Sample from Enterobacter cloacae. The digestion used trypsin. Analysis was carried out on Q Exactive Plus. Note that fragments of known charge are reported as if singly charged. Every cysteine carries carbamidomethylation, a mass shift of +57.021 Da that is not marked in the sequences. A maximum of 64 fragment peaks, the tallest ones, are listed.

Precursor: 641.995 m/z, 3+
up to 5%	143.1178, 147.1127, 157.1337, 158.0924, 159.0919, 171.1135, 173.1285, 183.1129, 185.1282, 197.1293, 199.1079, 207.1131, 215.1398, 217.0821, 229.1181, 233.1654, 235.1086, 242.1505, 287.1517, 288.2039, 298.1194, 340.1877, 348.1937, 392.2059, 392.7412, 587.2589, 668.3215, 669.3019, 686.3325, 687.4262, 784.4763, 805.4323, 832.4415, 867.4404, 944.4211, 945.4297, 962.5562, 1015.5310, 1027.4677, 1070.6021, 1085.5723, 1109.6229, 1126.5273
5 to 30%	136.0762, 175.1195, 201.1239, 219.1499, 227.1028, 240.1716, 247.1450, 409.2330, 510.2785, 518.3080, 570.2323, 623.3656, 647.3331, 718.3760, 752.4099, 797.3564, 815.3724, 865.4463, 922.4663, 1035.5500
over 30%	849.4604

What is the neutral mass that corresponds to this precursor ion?
The value is 1922.963 Da, the product of (m/z − 1.00728) and 3.

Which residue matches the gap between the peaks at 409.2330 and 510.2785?
The step is 101.0455; threonine (T) has residue mass 101.0477 and matches it.

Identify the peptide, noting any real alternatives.
- QWSNAVEFLPELTPHR - very high, 99%

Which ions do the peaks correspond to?
y1 (175.1195) | y3 (409.2330) | y4 (510.2785) | y5 (623.3656) | y6 (752.4099) | y7 (849.4604) | y8 (962.5562) | y9 (1109.6229) | y14(2+) (805.4323) | b5 (587.2589) | b6 (686.3325) | b7 (815.3724) | y1-17 (158.0924) | y3-17 (392.2059) | y7-17 (832.4415) | b2-17 (298.1194) | b5-17 (570.2323) | b6-18 (668.3215) | b6-17 (669.3019) | b7-18 (797.3564) | b8-18 (944.4211) | b8-17 (945.4297) | a2 (287.1517) | int. AV-28 (143.1178) | int. AV (171.1135) | int. LT-18 (197.1293) | int. TP (199.1079) | int. VE-28 (201.1239) | int. LT (215.1398) | int. PE (227.1028) | int. VE (229.1181) | int. LPE (340.1877) | imm W (159.0919)

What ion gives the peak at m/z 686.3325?
The annotation at m/z 686.3325 is b6, which stands for the first 6 residues (QWSNAV), charge 1+.

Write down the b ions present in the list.
b5, b6 and b7.